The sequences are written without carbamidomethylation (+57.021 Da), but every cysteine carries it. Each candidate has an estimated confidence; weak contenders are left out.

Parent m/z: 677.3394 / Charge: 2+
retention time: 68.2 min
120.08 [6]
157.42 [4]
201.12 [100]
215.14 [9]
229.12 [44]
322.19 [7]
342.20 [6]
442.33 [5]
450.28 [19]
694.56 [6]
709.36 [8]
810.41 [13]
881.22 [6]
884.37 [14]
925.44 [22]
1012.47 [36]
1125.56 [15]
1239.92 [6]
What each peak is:
450.28: y3 +FRK
709.36: y6 +SGD
810.41: y7 +T
925.44: y8 +D
1012.47: y9 +S
1125.56: y10 +I
229.12: b2 +DI
342.20: b3 +I
201.12: a2
120.08: immonium F
Match: DIISDTSGDFRK 99%
Molecular formula: C57H92N16O22; Calculated mass: 1352.6572 Da; Mass error: +5.2 ppm; Explained intensity: 83%; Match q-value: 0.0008; Measured neutral mass: 1352.664 Da; Order taken from the database: D1-I2, S7-D9, F10-K12

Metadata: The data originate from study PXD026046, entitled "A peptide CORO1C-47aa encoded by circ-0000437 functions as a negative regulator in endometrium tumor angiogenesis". The sample material stems from Homo sapiens. Digestion: trypsin. Which instrument and fragmentation? LTQ Orbitrap Elite and HCD.